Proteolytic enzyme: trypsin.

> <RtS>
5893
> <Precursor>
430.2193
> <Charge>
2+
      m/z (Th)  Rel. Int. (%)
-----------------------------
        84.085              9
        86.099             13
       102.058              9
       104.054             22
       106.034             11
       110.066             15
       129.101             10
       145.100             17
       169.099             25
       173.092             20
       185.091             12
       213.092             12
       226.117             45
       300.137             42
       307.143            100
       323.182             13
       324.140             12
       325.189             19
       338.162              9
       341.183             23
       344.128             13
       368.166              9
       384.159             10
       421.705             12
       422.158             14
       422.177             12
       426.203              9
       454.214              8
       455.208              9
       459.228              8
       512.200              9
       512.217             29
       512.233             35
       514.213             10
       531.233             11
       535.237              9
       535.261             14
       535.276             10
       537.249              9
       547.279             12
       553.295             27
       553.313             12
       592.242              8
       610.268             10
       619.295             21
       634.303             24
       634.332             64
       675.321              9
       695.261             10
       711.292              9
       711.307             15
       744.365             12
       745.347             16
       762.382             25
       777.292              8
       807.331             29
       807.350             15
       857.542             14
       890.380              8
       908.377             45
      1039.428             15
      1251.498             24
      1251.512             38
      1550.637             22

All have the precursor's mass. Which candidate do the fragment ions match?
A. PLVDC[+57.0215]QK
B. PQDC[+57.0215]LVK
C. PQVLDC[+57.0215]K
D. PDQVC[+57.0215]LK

Choice C, PQVLDC[+57.0215]K.

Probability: 0.98
Ions assigned: 86.10 = Imm-L/I, 129.10 = y1-18, 226.12 = b2, 307.14 = y2, 325.19 = b3, 421.71 = precursor-17^2, 422.18 = y3, 535.26 = y4, 553.30 = b5, 634.33 = y5, 744.37 = y6-18, 745.35 = y6-17, 762.38 = y6